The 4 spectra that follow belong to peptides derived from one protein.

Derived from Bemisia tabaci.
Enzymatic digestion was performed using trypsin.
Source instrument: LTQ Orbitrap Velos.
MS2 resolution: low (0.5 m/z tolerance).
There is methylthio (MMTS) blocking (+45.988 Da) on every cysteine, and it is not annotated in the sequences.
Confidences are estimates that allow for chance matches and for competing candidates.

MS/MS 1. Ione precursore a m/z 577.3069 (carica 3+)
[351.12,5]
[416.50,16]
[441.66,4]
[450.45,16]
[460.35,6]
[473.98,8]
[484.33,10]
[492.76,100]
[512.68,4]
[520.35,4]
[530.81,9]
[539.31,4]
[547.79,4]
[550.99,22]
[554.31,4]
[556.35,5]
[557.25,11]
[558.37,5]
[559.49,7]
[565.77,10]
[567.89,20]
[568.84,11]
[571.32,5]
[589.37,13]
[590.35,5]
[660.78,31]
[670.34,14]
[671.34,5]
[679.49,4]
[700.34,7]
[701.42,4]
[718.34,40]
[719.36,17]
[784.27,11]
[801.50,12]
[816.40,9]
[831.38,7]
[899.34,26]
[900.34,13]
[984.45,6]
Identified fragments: 718.34 y6 | 899.34 b8 | 719.36 y6 iso1 | 416.50 y7++ | 450.45 b8++ | 670.34 b6 | 900.34 b8 iso1 | 589.37 y5 | 784.27 b7 | 557.25 b5 | 530.81 y9++ | 473.98 y8++ | 700.34 y6-H2O | 831.38 y7 | 460.35 y4 | 590.35 y5 iso1 | 558.37 b5 iso1 | 701.42 y6-H2O iso1 | 539.31 b5-H2O
Proposed sequence: LRDATLNDIEEANKK [confident]

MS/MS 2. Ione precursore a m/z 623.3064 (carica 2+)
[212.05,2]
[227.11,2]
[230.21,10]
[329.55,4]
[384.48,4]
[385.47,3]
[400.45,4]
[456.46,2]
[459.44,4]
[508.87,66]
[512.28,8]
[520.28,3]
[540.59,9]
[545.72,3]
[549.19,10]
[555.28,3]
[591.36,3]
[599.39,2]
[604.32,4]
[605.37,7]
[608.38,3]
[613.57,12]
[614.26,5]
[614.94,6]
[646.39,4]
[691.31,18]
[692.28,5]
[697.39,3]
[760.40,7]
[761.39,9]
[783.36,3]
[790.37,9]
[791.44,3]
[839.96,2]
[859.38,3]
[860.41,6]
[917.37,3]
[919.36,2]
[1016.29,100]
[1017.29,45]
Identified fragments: 1016.29 y10 | 508.87 y10++ | 1017.29 y10 iso1 | 691.31 y7 | 230.21 b2 | 549.19 y5 | 790.37 y8 | 614.26 p-H2O++ | 692.28 y7 iso1 | 555.28 b5 | 697.39 b7 | 791.44 y8 iso1 | 917.37 b9 | 608.38 b6-H2O | 919.36 y9 | 212.05 b2-H2O
Proposed sequence: TKPEVAACAPGR [confident]

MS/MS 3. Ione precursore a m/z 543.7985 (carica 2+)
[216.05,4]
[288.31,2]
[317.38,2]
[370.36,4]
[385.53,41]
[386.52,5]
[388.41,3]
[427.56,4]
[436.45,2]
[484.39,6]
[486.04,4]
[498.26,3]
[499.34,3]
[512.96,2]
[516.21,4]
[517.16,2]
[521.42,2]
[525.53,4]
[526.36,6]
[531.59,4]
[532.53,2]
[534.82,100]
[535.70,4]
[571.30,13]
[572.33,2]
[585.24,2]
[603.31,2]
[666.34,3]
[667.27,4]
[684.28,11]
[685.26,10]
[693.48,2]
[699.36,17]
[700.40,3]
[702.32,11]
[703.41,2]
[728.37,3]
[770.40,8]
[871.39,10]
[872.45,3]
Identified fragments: 534.82 p-H2O++ | 385.53 y7++ | 699.36 y6 | 571.30 y5 | 684.28 b7-H2O | 702.32 b7 | 871.39 y8 | 770.40 y7 | 216.05 b2 | 516.21 b5 | 700.40 y6 iso1 | 872.45 y8 iso1 | 498.26 b5-H2O | 603.31 b6 | 703.41 b7 iso1 | 572.33 y5 iso1 | 585.24 b6-H2O | 517.16 b5 iso1
Proposed sequence: TNTAQSVPIR [confident]

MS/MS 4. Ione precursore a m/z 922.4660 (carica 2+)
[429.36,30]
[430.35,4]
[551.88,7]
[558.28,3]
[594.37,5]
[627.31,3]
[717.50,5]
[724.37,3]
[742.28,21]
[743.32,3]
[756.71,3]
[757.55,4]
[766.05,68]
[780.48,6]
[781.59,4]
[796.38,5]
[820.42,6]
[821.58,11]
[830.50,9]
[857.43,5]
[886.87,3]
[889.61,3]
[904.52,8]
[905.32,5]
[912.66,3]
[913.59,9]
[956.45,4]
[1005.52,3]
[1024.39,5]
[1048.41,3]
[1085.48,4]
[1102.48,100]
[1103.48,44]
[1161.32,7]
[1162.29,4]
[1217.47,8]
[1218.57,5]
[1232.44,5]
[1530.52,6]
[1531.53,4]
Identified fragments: 1102.48 y9 | 766.05 y13++ | 1103.48 y9 iso1 | 742.28 b7 | 913.59 p-H2O++ | 830.50 y14++ | 1217.47 y10 | 551.88 y9++ | 780.48 y6 | 1530.52 y13 | 717.50 y12++ | 1218.57 y10 iso1 | 1232.44 b11-H2O | 594.37 y5 | 781.59 y6 iso1 | 1531.53 y13 iso1 | 1085.48 y9-NH3 | 743.32 b7 iso1 | 1005.52 y8 | 627.31 b6 | 724.37 b7-H2O | 886.87 y15++
Proposed sequence: ALEPTDDPPKWANYVK [confident]

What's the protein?
Galactokinase (BEMITA_LOCUS3574, A0A9P0A4B1).

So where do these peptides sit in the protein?
TKPEVAACAPGR (27-38), ALEPTDDPPKWANYVK (98-113), TNTAQSVPIR (207-216), LRDATLNDIEEANKK (257-271).

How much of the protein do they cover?
53 of 398 residues (13%).